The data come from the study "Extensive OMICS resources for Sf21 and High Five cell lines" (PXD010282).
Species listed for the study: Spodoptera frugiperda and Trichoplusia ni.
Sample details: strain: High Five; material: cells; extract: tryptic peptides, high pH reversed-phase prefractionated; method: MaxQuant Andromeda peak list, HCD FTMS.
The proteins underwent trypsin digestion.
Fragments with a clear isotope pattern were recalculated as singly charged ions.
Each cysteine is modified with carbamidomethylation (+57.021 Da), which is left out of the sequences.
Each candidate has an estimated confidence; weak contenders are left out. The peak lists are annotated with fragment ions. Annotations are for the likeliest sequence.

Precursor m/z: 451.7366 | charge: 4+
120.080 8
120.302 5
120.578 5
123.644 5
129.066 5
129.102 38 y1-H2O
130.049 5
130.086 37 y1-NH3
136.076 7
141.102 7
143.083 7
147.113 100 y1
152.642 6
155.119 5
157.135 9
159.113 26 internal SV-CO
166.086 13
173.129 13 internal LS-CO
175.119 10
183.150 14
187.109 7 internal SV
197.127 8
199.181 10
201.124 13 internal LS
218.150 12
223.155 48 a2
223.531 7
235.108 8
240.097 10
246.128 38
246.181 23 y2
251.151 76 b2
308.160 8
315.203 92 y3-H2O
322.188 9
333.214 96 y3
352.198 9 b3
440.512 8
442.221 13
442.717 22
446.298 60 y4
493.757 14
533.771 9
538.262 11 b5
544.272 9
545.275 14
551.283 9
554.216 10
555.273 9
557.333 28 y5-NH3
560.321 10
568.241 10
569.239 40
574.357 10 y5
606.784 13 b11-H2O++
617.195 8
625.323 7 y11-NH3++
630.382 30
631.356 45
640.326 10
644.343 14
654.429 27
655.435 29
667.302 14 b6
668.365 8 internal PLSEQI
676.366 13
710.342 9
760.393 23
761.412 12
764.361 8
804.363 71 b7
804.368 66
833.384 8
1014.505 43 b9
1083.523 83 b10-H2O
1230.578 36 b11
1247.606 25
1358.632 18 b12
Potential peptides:
* HLTADEHPLSEQISVK - 99%
PTMs: none; Calculated monoisotopic mass: 1802.9163 Da; Error: +0.6 ppm; Intensity explained: 57%; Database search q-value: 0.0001; Neutral mass: 1802.917 Da